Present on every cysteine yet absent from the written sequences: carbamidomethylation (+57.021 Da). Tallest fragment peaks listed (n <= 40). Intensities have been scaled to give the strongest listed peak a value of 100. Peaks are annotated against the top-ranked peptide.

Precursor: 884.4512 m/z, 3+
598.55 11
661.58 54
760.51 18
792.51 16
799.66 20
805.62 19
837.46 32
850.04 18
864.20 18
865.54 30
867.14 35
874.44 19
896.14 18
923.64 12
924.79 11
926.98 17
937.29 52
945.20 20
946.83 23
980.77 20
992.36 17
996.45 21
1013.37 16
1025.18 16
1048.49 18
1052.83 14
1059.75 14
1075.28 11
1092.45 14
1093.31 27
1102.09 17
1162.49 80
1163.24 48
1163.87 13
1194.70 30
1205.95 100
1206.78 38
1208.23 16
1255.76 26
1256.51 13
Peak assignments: {"760.51": "y8", "923.64": "y9", "1162.49": "y21^2", "1205.95": "y22^2", "946.83": "b16^2", "996.45": "b17^2", "661.58": "y7 or b12-18^2"}
Top candidate: [Carbamyl]-VVSPIIDVINMDNFQYVGASADLK [30%] or another sequence or form [70%]

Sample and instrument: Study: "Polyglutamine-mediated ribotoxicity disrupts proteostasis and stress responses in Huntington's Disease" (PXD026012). The study covers Homo sapiens and Mus musculus. The study asks how polyglutamine-expanded huntingtin disrupts translation, leading to ribosome pausing, collisions and eIF5A depletion in Huntington's disease models. Proteomics was done on isolated polysomes, including RNase-digested polysomes, and on detergent-resistant aggregate fractions from HD mouse brain and cultured cells. The sample: method: CID, ion trap MS/MS peak list (MaxQuant). The peptides come from proteins digested with trypsin. Low-resolution MS/MS; allow 0.5 m/z on fragment masses.